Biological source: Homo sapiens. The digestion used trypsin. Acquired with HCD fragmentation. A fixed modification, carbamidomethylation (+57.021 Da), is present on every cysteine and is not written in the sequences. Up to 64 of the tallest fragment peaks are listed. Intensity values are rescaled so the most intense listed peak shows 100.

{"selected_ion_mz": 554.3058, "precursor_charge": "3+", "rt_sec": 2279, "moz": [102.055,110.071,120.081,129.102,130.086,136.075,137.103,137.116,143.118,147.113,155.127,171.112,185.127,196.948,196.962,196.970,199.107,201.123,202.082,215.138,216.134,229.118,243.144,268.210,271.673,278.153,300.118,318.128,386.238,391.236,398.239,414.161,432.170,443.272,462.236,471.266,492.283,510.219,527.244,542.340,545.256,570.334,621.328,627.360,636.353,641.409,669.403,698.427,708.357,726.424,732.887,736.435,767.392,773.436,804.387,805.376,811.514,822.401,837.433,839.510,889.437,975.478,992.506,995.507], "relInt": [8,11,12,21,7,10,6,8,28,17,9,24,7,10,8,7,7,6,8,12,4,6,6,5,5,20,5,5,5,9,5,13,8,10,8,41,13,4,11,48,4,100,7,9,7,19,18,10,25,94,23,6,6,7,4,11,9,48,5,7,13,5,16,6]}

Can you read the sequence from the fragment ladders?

For the precursor at m/z 554.3058 in charge state 3+, the neutral mass is 1659.896 Da.

y series (read from the C-terminus; start 19.018, water plus a proton):
y1 147.113: +128.095 = K
y2 278.153: +131.040 = M
y3 391.236: +113.083 = L/I
y4 492.283: +101.047 = T
y5 621.328: +129.045 = E
y6 708.357: +87.029 = S
y7 822.401: +114.044 = N
y9 992.506: +170.105 = a gap that could be A + V, or G + L/I
Last y -> MH+ (whole peptide): 668.40 = a gap, left open

b ions: N-terminus first, starting mass one proton (1.007):
b 471.266: +470.259 = a gap, left open
b 570.334: +99.068 = V
b 669.403: +99.069 = V
b 726.424: +57.021 = G
b 839.510: +113.086 = L/I

So far the sequence reads [gap 470.259]VVGLNSETLMK, with masses in place of the unread parts. Any L could be I.

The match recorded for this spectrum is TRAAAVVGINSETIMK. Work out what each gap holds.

470.259 = TRAAA (calculated 470.260)
Total: 1659.898 Da calculated, 1659.896 Da from the precursor.

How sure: 99%
Fragment matches: Imm-E (102.055); y1-18 (129.102); y1-17 (130.086); internal-AV-28 (143.118); y1 (147.113); internal-AV (171.112); internal-NS (202.082); internal-TI (215.138); y2 (278.153); internal-SET-18 (300.118); internal-SET (318.128); y3 (391.236); internal-NSET (432.170); a5 (443.272); b5 (471.266); y4 (492.283); a6 (542.340); b6 (570.334); y5 (621.328); a7 (641.409); b7 (669.403); a8 (698.427); y6 (708.357); b8 (726.424); y7-18 (804.387); y7-17 (805.376); a9 (811.514); y7 (822.401); b9 (839.510); y9-17 (975.478); y9 (992.506)